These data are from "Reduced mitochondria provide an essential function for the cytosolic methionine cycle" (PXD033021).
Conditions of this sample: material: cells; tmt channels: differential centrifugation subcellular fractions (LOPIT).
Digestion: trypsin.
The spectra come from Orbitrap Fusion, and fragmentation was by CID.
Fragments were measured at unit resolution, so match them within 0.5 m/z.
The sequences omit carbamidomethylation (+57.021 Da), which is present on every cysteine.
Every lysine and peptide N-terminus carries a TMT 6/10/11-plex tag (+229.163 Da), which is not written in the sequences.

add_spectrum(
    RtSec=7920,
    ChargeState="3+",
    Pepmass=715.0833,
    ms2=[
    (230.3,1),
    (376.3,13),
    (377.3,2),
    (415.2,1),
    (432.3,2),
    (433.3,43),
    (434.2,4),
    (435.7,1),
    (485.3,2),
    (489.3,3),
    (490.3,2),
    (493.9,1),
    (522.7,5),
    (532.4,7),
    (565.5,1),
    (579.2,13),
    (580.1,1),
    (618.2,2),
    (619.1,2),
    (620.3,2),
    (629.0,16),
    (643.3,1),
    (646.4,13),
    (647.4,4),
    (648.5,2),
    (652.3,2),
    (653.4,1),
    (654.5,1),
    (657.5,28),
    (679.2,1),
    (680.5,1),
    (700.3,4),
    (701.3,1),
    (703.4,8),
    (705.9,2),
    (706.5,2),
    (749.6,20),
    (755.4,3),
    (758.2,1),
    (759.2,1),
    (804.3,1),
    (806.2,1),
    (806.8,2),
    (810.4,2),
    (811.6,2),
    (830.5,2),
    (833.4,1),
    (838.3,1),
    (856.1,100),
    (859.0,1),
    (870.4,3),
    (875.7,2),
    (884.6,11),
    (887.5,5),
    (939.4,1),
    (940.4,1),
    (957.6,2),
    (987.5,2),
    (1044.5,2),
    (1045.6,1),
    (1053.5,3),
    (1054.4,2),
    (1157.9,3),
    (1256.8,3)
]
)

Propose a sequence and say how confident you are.
* PSNNLTMGIVGLANVGK - 99%

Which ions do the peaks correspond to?
| m/z | ion |
|---|---|
| 376.3 | y1 |
| 433.3 | y2 |
| 532.4 | y3 |
| 646.4 | y4 |
| 830.5 | y6 |
| 887.5 | y7 |
| 755.4 | b5 |
| 1044.5 | b8 |
| 522.7 | b8++ |
| 1256.8 | b10 |
| 629.0 | b10++ |
| 657.5 | b11++ |
| 749.6 | b13++ |
| 856.1 | b15++ |
| 884.6 | b16++ |
| 700.3 | y5-NH3 |
| 579.2 | y10++ or b9++ |
| 377.3 | y1 13C |
| 434.2 | y2 13C |
| 647.4 | y4 13C |
| 701.3 | y5-NH3 13C |
| 1045.6 | b8 13C |

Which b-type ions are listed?
b5, b8, b10, b11, b13, b15 and b16.

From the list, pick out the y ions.
y1, y2, y3, y4, y6 and y7.

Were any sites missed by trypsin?
No missed sites.